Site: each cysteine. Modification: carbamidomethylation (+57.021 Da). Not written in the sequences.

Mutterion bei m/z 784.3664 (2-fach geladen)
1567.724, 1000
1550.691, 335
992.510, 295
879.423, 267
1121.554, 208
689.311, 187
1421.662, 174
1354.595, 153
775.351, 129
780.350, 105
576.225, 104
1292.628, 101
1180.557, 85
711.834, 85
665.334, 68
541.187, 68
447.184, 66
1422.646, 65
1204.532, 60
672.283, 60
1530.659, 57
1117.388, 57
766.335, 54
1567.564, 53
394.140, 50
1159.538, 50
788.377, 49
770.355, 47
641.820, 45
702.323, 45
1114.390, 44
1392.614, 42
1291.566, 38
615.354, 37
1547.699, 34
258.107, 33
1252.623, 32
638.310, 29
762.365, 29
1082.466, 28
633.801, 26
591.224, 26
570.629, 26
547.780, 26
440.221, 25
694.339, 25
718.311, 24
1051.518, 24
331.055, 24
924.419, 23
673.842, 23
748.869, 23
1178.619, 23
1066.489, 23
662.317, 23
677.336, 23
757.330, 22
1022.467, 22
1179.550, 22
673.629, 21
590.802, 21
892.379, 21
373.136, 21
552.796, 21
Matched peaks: 665.33: y5, 780.35: y6 +D, 879.42: y7 +V, 440.22: y7^2, 992.51: y8 +I, 1121.55: y9 +E, 447.18: b4, 576.23: b5 +E, 689.31: b6 +I, 788.38: b7 +V, 775.35: precursor-18^2, 1567.72: precursor
Assignment: SMDLEIVDM(+15.99)ELTR
Estimated probability: 90%
Mods: oxidation on M9
Precursor mass error: -5.5 ppm
Bonds covered: 5 of 12
Protein's organism: Phytophthora nicotianae
Measured neutral mass: 1566.718 Da
Order not fixed by the main ion series: S1-L4, M9-R13

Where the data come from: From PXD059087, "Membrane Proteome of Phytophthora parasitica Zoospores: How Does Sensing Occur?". Species of origin: Phytophthora nicotianae. Experimental condition: material: zoospore cell body membrane fraction; time: zoospore stage; medium: V8 liquid medium, then 2% water agar for 7 days, zoospores released in water; extract: membrane-enriched (Mem-PER), SDS-PAGE gel band in-gel tryptic digest. Peptides were generated by digestion with trypsin. Measured on timsTOF Pro.